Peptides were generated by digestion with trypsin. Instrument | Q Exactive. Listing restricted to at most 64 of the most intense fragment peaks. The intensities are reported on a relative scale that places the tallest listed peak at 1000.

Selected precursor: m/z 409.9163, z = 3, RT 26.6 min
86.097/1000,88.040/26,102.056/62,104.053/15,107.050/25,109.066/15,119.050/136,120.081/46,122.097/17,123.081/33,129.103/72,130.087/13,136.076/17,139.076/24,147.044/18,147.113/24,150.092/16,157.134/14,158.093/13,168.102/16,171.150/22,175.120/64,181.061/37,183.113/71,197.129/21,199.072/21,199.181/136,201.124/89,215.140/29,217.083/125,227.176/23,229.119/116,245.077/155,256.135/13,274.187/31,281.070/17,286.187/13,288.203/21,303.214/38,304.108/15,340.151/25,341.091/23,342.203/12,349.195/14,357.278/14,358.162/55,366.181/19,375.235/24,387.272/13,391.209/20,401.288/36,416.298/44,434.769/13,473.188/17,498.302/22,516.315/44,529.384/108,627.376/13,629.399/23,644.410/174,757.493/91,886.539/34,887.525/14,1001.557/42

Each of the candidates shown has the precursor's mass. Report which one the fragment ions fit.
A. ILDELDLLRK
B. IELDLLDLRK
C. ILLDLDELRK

A, namely ILDELDLLRK. Matches among the b and y ions: 10 for A, 5 for B and 5 for C.

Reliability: 99%
Annotated peaks: [(86.097, "imm L/I"), (644.410, "y5"), (245.077, "int(DE)"), (199.181, "a2"), (217.083, "int(DE-28)"), (229.119, "int(LD)"), (529.384, "y4"), (757.493, "y6"), (201.124, "int(LD-28)"), (129.103, "y1-18"), (102.056, "imm E"), (358.162, "int(LDE)"), (416.298, "y3"), (1001.557, "y8"), (303.214, "y2"), (886.539, "y7"), (88.040, "imm D"), (340.151, "int(LDE-18)"), (147.113, "y1"), (227.176, "b2"), (498.302, "int(DLLR)"), (473.188, "int(DELD)"), (130.087, "y1-17"), (434.769, "y7-18^2+"), (286.187, "y2-17"), (342.203, "b3")]